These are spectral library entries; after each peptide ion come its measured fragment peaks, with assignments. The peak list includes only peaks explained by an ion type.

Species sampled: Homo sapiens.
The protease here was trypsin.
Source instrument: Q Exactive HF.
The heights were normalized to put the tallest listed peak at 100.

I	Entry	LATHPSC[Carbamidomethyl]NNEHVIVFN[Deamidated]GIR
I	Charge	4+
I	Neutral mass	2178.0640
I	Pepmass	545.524
Ion m/z      rel_int      assignment
--------------------------------------
110.072      100.0        H immonium
120.081      68.8         F immonium
345.224      58.1         y3
460.251      52.5         y4
631.275      39.2         b11 2+
607.320      38.3         b6
239.114      35.9         int. TH
819.470      29.8         y7
680.805      28.1         b12 2+
878.922      25.9         y15 2+
157.134      25.1         a2
175.119      20.7         y1
706.391      17.7         y6
288.202      17.5         y2
185.129      15.6         b2
918.531      8.6          y8
1124.485     7.7          b10
292.140      7.0          int. ATH-H2O
737.353      6.7          b13 2+
235.120      6.3          int. HP
442.242      6.2          y4-H2O
102.056      6.0          E immonium
310.149      5.6          int. ATH
622.761      5.4          b11-NH3 2+
786.883      5.1          b14 2+
423.232      4.9          b4
830.393      4.6          y14 2+
671.802      4.6          b12-H2O 2+
590.304      4.6          y5-NH3
672.285      4.1          b12-NH3 2+
Est. probability: 99%